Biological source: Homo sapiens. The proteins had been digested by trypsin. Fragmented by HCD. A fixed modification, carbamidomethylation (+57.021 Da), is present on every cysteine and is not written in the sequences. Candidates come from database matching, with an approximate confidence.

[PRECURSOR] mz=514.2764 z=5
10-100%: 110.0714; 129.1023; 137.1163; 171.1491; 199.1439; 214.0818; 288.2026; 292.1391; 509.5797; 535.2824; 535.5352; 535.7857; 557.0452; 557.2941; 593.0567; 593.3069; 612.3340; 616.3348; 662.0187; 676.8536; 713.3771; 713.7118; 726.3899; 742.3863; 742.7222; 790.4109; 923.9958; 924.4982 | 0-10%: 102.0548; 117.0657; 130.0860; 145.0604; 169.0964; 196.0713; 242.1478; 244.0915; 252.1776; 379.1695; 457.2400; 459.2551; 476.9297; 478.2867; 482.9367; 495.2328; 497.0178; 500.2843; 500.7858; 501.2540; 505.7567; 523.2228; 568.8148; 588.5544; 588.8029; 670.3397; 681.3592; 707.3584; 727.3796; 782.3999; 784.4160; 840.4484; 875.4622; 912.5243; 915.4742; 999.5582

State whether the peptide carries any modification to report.
No, there is none to report.

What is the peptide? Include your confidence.
- VVGSSPGHPAVQVESHSGGQKRPAAK, 99%

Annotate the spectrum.
102.0548  imm E
110.0714  imm H
117.0657  int(GS-CO)
129.1023  y1-H2O
130.0860  y1-NH3
145.0604  int(GS)
169.0964  int(PA)
171.1491  a2
199.1439  b2
292.1391  int(PGH)
379.1695  int(SPGH)
500.2843  y10++
500.7858  y10++ iso1
568.8148  y11++
612.3340  y12++
616.3348  y18+++
662.0187  y19+++
676.8536  y13++
707.3584  b15-H2O++
713.3771  y21+++
713.7118  y21+++ iso1
726.3899  y14++
742.3863  y22+++
742.7222  y22+++ iso1
790.4109  y15++
875.4622  y17++
912.5243  y9
915.4742  y18-NH3++
923.9958  y18++
924.4982  y18++ iso1
999.5582  y10

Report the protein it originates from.
BRD4-interacting chromatin-remodeling complex-associated protein-like (BICRAL, Q6AI39), residues 671 to 696.